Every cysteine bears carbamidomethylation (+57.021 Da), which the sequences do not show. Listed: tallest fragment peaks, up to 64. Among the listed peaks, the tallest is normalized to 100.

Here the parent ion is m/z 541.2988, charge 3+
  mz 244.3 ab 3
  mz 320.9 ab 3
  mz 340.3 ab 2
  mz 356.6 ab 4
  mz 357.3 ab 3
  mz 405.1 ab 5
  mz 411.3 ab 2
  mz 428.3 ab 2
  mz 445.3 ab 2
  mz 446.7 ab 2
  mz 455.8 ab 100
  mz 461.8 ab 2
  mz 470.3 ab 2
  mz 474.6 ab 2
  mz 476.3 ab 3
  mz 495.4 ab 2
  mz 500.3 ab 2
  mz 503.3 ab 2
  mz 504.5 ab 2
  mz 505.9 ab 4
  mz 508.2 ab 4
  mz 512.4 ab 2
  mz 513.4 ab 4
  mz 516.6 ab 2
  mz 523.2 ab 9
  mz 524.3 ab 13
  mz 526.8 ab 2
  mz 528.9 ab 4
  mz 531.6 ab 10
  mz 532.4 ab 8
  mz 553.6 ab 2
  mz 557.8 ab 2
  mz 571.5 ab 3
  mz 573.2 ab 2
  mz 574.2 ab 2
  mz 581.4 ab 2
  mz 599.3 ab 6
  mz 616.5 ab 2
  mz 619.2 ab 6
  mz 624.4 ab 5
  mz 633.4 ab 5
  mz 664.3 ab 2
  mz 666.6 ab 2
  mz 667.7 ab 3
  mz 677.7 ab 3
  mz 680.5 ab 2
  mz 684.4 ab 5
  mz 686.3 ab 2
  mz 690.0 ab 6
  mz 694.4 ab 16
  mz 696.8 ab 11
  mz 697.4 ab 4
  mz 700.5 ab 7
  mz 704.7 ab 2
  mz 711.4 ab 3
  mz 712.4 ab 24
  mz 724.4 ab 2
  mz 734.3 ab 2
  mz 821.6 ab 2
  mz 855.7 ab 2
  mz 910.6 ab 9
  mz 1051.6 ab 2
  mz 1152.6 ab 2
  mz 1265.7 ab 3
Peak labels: y2 (244.3), y3 (357.3), y5 (571.5), y6 (700.5), y8 (910.6), y8 2+ (455.8), b6 (599.3), b7 (712.4), b10 (1051.6), b11 (1152.6), b12 (1265.7), b12 2+ (633.4), b13 2+ (690.0), b5-H2O (524.3), b6-H2O (581.4), b7-H2O (694.4), b12-H2O 2+ (624.4)
Best hit: YSYAGGIPLETLIPK (almost certain, 99%)
Modifications: none
Calculated mass: 1620.8763 Da
Precursor error: -1.1 ppm
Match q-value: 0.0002
Protein: Malate dehydrogenase (mdh, P49814)
Position in protein: 190-204
Species: Bacillus subtilis

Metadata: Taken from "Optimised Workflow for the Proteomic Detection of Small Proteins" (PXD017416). Species: Bacillus subtilis subsp. subtilis str. 168. It compares small protein enrichment on small-pore solid phase material, alternative proteases to trypsin (Lys-C, Arg-C, chymotrypsin) and a proteogenomic search database, and applies the protocol to cells grown under 14 conditions. Conditions of this sample: strain: 168 trp+; material: cells; extract: trypsin digest; method: LTQ Orbitrap Elite, CID. Proteins were cut into peptides with trypsin. For these spectra the fragmentation method was CID. MS2 resolution: low (0.5 m/z tolerance).